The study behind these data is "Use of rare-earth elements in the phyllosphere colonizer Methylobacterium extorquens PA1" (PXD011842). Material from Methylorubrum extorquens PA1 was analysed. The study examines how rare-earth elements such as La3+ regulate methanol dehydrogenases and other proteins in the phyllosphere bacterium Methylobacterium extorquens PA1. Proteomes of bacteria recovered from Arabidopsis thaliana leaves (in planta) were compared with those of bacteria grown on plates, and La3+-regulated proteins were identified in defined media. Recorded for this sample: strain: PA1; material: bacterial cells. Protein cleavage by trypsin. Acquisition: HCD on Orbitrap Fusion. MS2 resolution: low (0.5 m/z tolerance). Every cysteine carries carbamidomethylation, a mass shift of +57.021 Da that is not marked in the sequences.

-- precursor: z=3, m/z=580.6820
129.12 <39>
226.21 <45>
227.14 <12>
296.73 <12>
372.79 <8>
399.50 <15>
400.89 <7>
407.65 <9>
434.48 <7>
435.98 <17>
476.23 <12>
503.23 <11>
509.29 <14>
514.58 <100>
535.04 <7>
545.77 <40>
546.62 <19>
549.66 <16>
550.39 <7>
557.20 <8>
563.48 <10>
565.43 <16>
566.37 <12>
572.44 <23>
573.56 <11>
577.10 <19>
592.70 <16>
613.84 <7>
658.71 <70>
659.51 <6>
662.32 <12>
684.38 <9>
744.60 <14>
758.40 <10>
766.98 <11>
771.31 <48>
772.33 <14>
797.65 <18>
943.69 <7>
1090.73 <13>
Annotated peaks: 572.44 [y5]; 797.65 [y7]; 399.50 [y7++]; 1090.73 [y10]; 545.77 [y10++]; 658.71 [y12++]; 771.31 [y14++]; 514.58 [y14+++]; 557.20 [y15+++]; 943.69 [b9]; 573.56 [y5 isotope]
Candidate: AKPQPKPPVPKPQTAR, probability 0.90
Modifications: none
Formula: C79H134N24O20
Calculated monoisotopic mass: 1739.0206 Da
Error: +2.0 ppm
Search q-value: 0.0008
Species: Methylorubrum extorquens
Order not shown by the fragments: P3-Q4, P5-K6, P7-V9, P10-K11, P12-R16